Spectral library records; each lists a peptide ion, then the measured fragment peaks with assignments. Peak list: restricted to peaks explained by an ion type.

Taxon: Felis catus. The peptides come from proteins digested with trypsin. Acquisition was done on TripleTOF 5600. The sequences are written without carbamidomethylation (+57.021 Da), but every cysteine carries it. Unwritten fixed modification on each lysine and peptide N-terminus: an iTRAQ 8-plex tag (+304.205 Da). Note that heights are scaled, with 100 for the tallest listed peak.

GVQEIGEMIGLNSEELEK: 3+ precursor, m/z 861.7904
104.05 (21) = imm M
305.21 (49) = tag ion
362.23 (26) = b1+
451.31 (100) = y1+
461.30 (31) = b2+
580.36 (45) = y2+
589.37 (22) = b3+
633.35 (22) = y8++
693.44 (64) = y3+
718.39 (59) = b4+
822.48 (30) = y4+
831.49 (28) = b5+
989.55 (26) = a7+
1017.55 (93) = b7+
1148.58 (39) = b8+
1318.69 (23) = b10+
Estimated probability: 99%

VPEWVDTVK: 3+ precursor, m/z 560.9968
159.09 (56) = imm W
201.12 (5) = int TV
305.21 (26) = tag ion
376.29 (12) = a1+
404.28 (100) = b1+
451.32 (81) = y1+
550.38 (22) = y2+
627.28 (5) = int PEWVD
630.35 (15) = y8-H2O++
630.38 (29) = b3+
651.43 (8) = y3+
748.44 (4) = y4-H2O+
766.46 (12) = y4+
788.45 (5) = a4+
816.45 (8) = b4+
Estimated probability: 99%

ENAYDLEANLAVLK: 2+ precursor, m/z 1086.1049
434.26 (65) = b1+
451.31 (85) = y1+
548.29 (37) = b2+
564.40 (70) = y2+
581.35 (15) = y8++
591.34 (16) = a3+
619.35 (27) = b3+
663.46 (19) = y3+
734.51 (11) = y4+
754.40 (10) = a4+
782.39 (13) = b4+
897.42 (100) = b5+
1010.52 (24) = b6+
1032.66 (16) = y7+
1077.60 (11) = prec-NH3++
1139.54 (11) = b7+
1210.60 (10) = b8+
1274.78 (18) = y9+
1324.64 (26) = b9+
1437.72 (22) = b10+
Estimated probability: 99%

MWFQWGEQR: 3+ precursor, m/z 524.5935
101.07 (6) = imm Q
159.09 (100) = imm W
175.12 (21) = y1+
187.07 (5) = int GE
244.11 (9) = int WG
286.15 (13) = y2-NH3+
303.18 (36) = y2+
305.21 (7) = tag ion
408.26 (20) = a1+
436.25 (89) = b1+
472.22 (5) = y4-NH3+
489.24 (39) = y4+
594.33 (20) = a2+
622.33 (24) = b2+
675.32 (39) = y5+
769.39 (6) = b3+
786.36 (9) = y6-NH3+
803.39 (8) = y6+
950.43 (4) = y7+
Estimated probability: 99%